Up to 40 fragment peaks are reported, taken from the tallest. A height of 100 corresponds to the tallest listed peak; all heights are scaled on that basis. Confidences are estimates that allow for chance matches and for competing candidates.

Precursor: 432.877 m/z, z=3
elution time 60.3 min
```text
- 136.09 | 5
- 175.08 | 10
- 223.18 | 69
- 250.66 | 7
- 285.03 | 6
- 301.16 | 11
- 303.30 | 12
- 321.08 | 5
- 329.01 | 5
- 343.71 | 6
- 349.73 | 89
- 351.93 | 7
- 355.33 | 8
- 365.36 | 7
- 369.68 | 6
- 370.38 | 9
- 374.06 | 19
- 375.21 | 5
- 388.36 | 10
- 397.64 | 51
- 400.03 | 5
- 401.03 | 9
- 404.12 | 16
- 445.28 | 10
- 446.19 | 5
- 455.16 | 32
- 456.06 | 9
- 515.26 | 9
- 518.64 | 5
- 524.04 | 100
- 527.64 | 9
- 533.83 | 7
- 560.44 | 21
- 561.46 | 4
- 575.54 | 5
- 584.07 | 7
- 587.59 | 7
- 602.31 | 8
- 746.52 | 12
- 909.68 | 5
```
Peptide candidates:
#1 SYHYWDAAKR - very strong
Explained intensity: 66%; Bond coverage: 8 of 9; Taxon: Bos taurus; Measured neutral mass: 1295.609 Da
Fragment matches: imm(Y) (136.09) | y1 (175.08) | a2 (223.18) | y2 (303.30) | y8+++ (349.73) | y6++ or y3 (374.06) | b3 (388.36) | y9+++ (404.12) | y4 (445.28) | y7++ (455.16) | y8++ (524.04) | y5 (560.44) | y5 isotope (561.46) | y6 (746.52) | y7 (909.68)

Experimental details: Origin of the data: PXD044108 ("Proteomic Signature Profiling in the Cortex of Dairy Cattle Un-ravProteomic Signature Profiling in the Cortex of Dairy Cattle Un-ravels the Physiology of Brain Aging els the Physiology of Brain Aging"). The biological source of the sample is Bos taurus. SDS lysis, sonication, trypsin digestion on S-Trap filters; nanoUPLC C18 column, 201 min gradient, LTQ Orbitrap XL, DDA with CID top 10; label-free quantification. Sample conditions: material: brain cortex; health: healthy; treatment: adult (7-12 years). Protein cleavage by trypsin. Fragment ions were generated by CID. MS2 resolution: low (0.5 m/z tolerance).